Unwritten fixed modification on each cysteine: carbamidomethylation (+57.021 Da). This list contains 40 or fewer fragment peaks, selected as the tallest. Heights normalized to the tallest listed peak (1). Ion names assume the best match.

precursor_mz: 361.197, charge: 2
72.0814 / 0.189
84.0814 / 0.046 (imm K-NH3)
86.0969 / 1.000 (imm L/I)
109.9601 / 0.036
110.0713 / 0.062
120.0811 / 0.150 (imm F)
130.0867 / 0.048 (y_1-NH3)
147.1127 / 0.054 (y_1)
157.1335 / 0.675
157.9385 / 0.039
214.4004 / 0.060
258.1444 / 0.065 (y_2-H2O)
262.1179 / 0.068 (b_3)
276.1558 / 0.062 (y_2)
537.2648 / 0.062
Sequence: GFGLAEK 95%
PTMs: none; Molecular formula: C33H52N8O10; Theoretical neutral mass: 720.3806 Da; Intensity explained: 57%; Protein match: Uncharacterized protein (MTE01_11130, A0A4Y3QKW7); Location: 245-251; Precursor neutral mass: 720.379 Da; Order not fixed by the main ion series: G1-G3, L4-A5

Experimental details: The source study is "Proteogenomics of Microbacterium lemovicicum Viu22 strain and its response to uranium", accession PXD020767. Source organism: Microbacterium sp. LEw-1055. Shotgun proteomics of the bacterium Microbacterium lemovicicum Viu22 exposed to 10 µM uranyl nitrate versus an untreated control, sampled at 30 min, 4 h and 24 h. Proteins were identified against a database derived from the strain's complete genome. Recorded for this sample: strain: Viu22. The peptides result from digestion with trypsin. Instrument | Q Exactive HF.